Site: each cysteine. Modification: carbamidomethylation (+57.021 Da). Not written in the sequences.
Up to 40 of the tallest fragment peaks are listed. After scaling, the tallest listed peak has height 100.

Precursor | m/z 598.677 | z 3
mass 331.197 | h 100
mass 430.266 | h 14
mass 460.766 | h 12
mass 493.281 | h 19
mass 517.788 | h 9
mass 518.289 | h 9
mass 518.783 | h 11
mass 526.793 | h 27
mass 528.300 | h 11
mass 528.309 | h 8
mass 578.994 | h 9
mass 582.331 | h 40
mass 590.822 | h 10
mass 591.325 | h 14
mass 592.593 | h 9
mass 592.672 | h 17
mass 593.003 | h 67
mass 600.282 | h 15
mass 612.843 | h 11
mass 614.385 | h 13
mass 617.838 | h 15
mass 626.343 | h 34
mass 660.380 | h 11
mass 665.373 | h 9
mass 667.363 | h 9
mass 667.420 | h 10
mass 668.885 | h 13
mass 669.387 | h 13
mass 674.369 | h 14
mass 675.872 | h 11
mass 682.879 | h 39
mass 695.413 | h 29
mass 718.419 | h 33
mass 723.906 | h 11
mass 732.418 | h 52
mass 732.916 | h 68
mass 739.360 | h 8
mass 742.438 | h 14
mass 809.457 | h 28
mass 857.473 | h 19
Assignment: RPISQLNKDQALVPSK
Match probability: 99%
PTMs: none | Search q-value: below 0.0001 | Precursor neutral mass: 1793.009 Da
What each peak is:
mass 331.197 | h 100 | ann y3+
mass 430.266 | h 14 | ann y4+
mass 460.766 | h 12 | ann b8-NH3++
mass 493.281 | h 19 | ann y9++
mass 517.788 | h 9 | ann b9-H2O++
mass 518.289 | h 9 | ann b9-NH3++
mass 518.783 | h 11 | ann ?
mass 526.793 | h 27 | ann b9++
mass 528.300 | h 11 | ann ?
mass 528.309 | h 8 | ann ?
mass 578.994 | h 9 | ann ?
mass 582.331 | h 40 | ann b5+
mass 590.822 | h 10 | ann b10++
mass 591.325 | h 14 | ann b10++ M+1
mass 592.593 | h 9 | ann ?
mass 592.672 | h 17 | ann parent-H2O+++
mass 593.003 | h 67 | ann parent-NH3+++
mass 600.282 | h 15 | ann ?
mass 612.843 | h 11 | ann ?
mass 614.385 | h 13 | ann y6+
mass 617.838 | h 15 | ann b11-NH3++
mass 626.343 | h 34 | ann b11++
mass 660.380 | h 11 | ann ?
mass 665.373 | h 9 | ann ?
mass 667.363 | h 9 | ann ?
mass 667.420 | h 10 | ann a6+
mass 668.885 | h 13 | ann ?
mass 669.387 | h 13 | ann ?
mass 674.369 | h 14 | ann b12-NH3++
mass 675.872 | h 11 | ann ?
mass 682.879 | h 39 | ann b12++
mass 695.413 | h 29 | ann b6+
mass 718.419 | h 33 | ann ?
mass 723.906 | h 11 | ann b13-NH3++
mass 732.418 | h 52 | ann b13++
mass 732.916 | h 68 | ann b13++ M+1
mass 739.360 | h 8 | ann ?
mass 742.438 | h 14 | ann y7+
mass 809.457 | h 28 | ann b7+
mass 857.473 | h 19 | ann y8+

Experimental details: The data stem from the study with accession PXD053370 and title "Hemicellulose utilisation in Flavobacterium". Organism of origin: Flavobacterium sp. F52. Sample conditions: strain: DSM2064 (UW101); material: whole cells; medium: minimal A medium with glucose. Digestion of the proteins employed trypsin. Which instrument? Orbitrap Fusion.